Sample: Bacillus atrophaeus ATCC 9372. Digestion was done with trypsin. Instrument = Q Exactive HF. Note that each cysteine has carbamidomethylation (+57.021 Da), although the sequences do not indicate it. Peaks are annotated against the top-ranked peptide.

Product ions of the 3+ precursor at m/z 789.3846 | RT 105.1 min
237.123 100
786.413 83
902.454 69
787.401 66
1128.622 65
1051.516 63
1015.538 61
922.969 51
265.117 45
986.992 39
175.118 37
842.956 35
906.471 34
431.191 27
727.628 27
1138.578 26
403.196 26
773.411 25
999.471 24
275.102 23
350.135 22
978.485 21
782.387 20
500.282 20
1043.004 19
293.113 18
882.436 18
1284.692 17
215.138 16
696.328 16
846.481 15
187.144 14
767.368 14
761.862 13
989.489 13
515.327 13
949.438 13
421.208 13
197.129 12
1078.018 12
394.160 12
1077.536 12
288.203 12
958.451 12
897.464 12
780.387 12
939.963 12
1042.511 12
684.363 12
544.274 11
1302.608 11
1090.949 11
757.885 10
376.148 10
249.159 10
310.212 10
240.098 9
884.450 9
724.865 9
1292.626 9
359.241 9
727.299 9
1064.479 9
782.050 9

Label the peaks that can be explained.
y1 = 175.118, int VP = 197.129, a2 = 237.123, b2 = 265.117, int YE-H2O = 275.102, int YE = 293.113, b3-H2O = 376.148, b3 = 394.160, y4 = 500.282, y12(2+) = 684.363, y14(2+) = 786.413, y7 = 787.401, y15(2+) = 842.956, y16(2+) = 922.969, y17-NH3(2+) = 978.485, y17(2+) = 986.992, y9 = 999.471, y18-H2O(2+) = 1042.511, y18-NH3(2+) = 1043.004, y18(2+) = 1051.516

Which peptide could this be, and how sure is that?
TYEQCIGFLRVPDGTEPLDR
Match confidence: 0.99

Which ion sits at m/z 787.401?
m/z 787.401 is due to y7, that is, the last 7 residues (GTEPLDR), charge 1+.

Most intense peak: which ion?
m/z: 237.123 | Ion: a2 | Description: the first 2 residues (TY), charge 1+, minus CO